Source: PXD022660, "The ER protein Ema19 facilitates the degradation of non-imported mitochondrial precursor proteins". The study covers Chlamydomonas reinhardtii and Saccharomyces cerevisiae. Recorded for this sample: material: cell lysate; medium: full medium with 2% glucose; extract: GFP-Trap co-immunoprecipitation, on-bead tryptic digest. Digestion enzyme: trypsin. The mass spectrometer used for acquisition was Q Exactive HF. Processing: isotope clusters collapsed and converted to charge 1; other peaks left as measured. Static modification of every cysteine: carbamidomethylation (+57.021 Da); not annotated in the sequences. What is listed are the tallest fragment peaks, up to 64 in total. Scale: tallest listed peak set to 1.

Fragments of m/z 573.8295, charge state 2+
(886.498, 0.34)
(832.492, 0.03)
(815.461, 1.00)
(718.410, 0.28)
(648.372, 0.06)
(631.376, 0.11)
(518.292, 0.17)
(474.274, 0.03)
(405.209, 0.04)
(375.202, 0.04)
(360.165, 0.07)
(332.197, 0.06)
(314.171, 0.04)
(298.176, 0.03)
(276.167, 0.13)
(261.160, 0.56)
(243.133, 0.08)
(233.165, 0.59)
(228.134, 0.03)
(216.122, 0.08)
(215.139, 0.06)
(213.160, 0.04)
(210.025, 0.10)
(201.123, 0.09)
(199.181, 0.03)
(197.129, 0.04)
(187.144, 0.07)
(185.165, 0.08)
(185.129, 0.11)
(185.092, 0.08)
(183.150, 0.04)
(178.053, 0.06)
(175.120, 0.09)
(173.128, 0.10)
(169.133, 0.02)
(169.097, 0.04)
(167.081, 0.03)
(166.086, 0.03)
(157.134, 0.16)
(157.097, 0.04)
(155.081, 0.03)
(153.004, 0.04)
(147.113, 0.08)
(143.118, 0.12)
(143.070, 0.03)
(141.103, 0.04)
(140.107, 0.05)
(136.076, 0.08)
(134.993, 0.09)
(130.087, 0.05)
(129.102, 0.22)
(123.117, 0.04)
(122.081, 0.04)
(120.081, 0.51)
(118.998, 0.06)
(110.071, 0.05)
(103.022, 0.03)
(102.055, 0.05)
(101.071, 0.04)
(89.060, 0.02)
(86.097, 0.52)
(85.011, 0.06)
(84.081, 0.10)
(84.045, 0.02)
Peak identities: [(815.461, "y7"), (233.165, "a2"), (261.160, "b2"), (86.097, "immonium L/I"), (120.081, "immonium F"), (886.498, "y8"), (718.410, "y6"), (518.292, "y4"), (157.134, "LA-28 internal"), (276.167, "y2"), (631.376, "y5"), (185.129, "LA internal"), (173.128, "SI-28 internal"), (201.123, "SI internal"), (175.120, "y1"), (185.092, "PS internal"), (243.133, "LE internal"), (215.139, "LE-28 internal"), (332.197, "b3"), (102.055, "immonium E"), (405.209, "y3"), (157.097, "PS-28 internal"), (169.097, "AP internal"), (141.103, "AP-28 internal"), (298.176, "PSI internal"), (167.081, "PS-18 internal"), (84.045, "immonium E-18")]
Best candidate: FLAPSILETR - confident, 99%
Molecular formula: C53H87N13O15 | Theoretical neutral mass: 1145.6445 Da | Error: -0.0 ppm | Intensity explained: 72% | Bond coverage: 8 of 9 | Protein's organism: Saccharomyces cerevisiae | Order taken from the database: F1-L2